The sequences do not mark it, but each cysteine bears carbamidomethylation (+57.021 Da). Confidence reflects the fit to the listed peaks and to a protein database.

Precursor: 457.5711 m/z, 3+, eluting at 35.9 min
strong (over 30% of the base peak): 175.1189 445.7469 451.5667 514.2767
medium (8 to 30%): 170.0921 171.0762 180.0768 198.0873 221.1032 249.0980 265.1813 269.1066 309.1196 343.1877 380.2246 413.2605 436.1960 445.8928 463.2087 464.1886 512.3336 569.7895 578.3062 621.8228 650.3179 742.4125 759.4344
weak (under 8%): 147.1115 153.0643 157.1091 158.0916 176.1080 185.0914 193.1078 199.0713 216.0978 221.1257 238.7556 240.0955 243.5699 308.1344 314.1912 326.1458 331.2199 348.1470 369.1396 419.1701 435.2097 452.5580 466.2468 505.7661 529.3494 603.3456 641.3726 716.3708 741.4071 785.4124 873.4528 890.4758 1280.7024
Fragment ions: y(1) at 175.1189, y(2) at 331.2199, y(4)²⁺ at 265.1813, y(6)²⁺ at 380.2246, y(7)²⁺ at 445.7469, y(8)²⁺ at 514.2767, y(8)³⁺ at 343.1877, y(9)²⁺ at 578.3062, y(10)²⁺ at 621.8228, b(2) at 216.0978, y(1)-H2O at 157.1091, y(1)-NH3 at 158.0916, y(2)-NH3 at 314.1912, y(3)-NH3 at 413.2605, y(4)-NH3 at 512.3336, y(5)-NH3 at 641.3726, y(7)-NH3 at 873.4528, y(8)-NH3²⁺ at 505.7661, y(9)-NH3²⁺ at 569.7895, b(2)-H2O at 198.0873, b(2)-NH3 at 199.0713, b(3)-H2O at 326.1458, b(4)-H2O at 463.2087, b(4)-NH3 at 464.1886, b(6)-H2O²⁺ at 348.1470, prec-H2O³⁺ at 451.5667, internal HM at 269.1066
First choice: QSQHMTEVVRR (99%)
Precursor mass error: +2.2 ppm
Source protein: Cellular tumor antigen p53 (TP53, P04637)
Position in protein: 165-175
Measured neutral mass: 1369.691 Da

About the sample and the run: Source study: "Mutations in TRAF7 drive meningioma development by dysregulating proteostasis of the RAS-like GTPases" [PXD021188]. Species of origin: Homo sapiens. Sample details: material: primary meningeal cells; extract: tryptic digest, total proteome. Enzymatic digestion was performed using trypsin. The instrument was Q Exactive HF.